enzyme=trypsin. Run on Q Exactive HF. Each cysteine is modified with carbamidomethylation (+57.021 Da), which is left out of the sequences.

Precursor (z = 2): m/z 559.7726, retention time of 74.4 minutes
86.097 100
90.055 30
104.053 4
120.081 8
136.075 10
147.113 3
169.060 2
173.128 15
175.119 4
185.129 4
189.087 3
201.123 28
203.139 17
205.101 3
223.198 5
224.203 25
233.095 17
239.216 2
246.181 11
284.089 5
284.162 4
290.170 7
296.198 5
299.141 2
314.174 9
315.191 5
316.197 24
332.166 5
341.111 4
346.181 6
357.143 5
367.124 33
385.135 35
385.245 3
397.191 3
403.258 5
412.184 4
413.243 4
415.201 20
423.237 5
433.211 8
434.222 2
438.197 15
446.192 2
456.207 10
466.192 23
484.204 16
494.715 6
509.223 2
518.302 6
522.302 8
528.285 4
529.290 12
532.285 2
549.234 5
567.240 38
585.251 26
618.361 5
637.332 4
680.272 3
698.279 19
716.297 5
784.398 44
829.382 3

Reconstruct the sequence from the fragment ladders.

Taking the precursor at m/z 559.7726 with its charge of 2+, we get a neutral mass of 1117.531 Da.

y ions in order from the C-terminus, measured from water plus a proton (19.018):
y1 90.055: +71.037 = A
y2 203.139: +113.084 = L/I
y3 290.170: +87.031 = S
y4 403.258: +113.088 = L/I
MH+ minus the last y ion: 715.28 = a stretch that the mass alone does not identify

We read the b series from the N-terminus, starting from a proton (1.007):
b(n) 169.060: +168.053 = a stretch that the mass alone does not identify
b(n) 284.089: +115.029 = D
b(n) 385.135: +101.046 = T
b(n) 484.204: +99.069 = V
b(n) 585.251: +101.047 = T
b(n) 716.297: +131.046 = M
b(n) 829.382: +113.085 = L/I
Beyond the last b ion, up to the whole peptide (MH+, less water): 271.15 = tentatively D + R, order unknown

That gives [168.053 Da]DTVTMLSLA; these steps do not settle the rest. L stands for leucine or isoleucine, which have the same mass.

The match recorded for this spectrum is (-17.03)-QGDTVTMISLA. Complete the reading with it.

The gap of 168.053 is (-17.03)-QG, calculated 168.053.
The whole peptide comes to 1117.533 Da, against 1117.531 measured.

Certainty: 99%
Fragment assignments:
* 86.10 = imm L/I
* 567.24 = b6-H2O+
* 385.14 = b4+
* 367.12 = b4-H2O+
* 90.06 = y1+
* 201.12 = internal-TV
* 585.25 = b6+
* 466.19 = b5-H2O+
* 698.28 = b7-H2O+
* 203.14 = y2+
* 233.10 = internal-TM
* 484.20 = b5+
* 173.13 = internal-TV-CO
* 456.21 = a5+
* 433.21 = internal-TVTM
* 290.17 = y3+
* 346.18 = internal-TMI
* 284.09 = b3+
* 716.30 = b7+
* 403.26 = y4+
* 357.14 = a4+
* 332.17 = internal-VTM
* 185.13 = y2-H2O+
* 104.05 = imm M
* 385.25 = y4-H2O+
* 205.10 = internal-TM-CO
* 829.38 = b8+
* 169.06 = b2+